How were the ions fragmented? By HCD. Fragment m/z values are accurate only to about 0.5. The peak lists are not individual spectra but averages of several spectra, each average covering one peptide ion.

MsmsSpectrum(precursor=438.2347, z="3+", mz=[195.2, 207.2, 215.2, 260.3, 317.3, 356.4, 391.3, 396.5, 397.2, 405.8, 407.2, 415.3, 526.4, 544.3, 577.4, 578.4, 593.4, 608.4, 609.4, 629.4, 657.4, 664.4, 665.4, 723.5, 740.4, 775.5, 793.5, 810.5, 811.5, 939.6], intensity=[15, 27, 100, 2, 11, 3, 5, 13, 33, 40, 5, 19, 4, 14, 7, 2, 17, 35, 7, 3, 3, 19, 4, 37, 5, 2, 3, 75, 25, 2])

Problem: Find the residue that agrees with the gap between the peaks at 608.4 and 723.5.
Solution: The gap comes to 115.1. The residue that fits is aspartate (D), residue mass 115.0.

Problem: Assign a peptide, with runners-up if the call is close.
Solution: ELLFSDGHPVAK, probability 99%

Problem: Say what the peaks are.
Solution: 215.2 [a2] | 317.3 [y3] | 356.4 [b3] | 405.8 [y8 2+] | 608.4 [y6] | 609.4 [y6 iso1] | 723.5 [y7] | 793.5 [y8-NH3] | 810.5 [y8] | 811.5 [y8 iso1] | 939.6 [y9-H2O]

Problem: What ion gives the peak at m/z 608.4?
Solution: m/z 608.4, ion y6, the last 6 residues (GHPVAK), charge 1+.

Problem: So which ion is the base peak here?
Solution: At m/z 215.2: a2, corresponding to the first 2 residues (EL), charge 1+, minus CO.

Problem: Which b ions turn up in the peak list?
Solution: b3.